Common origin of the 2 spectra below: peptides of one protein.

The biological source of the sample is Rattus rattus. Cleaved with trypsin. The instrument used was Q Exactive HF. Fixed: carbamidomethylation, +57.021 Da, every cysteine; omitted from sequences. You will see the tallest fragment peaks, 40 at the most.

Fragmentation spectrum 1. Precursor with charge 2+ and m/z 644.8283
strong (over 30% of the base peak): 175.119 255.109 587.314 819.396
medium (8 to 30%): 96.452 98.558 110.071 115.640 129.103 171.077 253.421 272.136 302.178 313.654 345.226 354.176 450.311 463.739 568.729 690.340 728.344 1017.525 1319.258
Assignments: 175.119: y1 +R; 345.226: y3 +LG; 690.340: y6 +ESE; 819.396: y7 +E; 1017.525: y9 +VV; 587.314: y10^2+ +R; 272.136: b2 +DR; 728.344: b6; 255.109: b2-NH3; 354.176: b3-NH3
First choice: DRVVEESELGR (99%)

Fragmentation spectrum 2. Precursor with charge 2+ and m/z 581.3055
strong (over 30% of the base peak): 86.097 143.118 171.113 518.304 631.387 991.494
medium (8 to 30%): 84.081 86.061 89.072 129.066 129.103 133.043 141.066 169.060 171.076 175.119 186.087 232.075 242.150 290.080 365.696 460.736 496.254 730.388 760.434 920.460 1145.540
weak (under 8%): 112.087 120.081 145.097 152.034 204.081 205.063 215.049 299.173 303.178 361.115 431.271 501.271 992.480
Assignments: 175.119: y1 +R; 303.178: y2 +Q; 431.271: y3 +K; 518.304: y4 +S; 631.387: y5 +I; 760.434: y6 +E; 920.460: y7 +C; 460.736: y7^2+; 991.494: y8 +A; 496.254: y8^2+; 171.113: b2 +GI; 242.150: b3 +A; 143.118: a2; 204.081: int(AC-CO); 232.075: int(AC); 290.080: int(CE); 361.115: int(ACE); 84.081: imm(K-NH3); 86.097: imm(L/I); 112.087: imm(R-NH3); 133.043: imm(C(cam))
First choice: GIACEISKQR (99%)

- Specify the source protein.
  Complement component C9 (C9, Q62930, Rattus norvegicus).

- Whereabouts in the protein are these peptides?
  DRVVEESELGR (142-152), GIACEISKQR (545-554).

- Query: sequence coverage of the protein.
  4% of the sequence (21 out of 554 residues).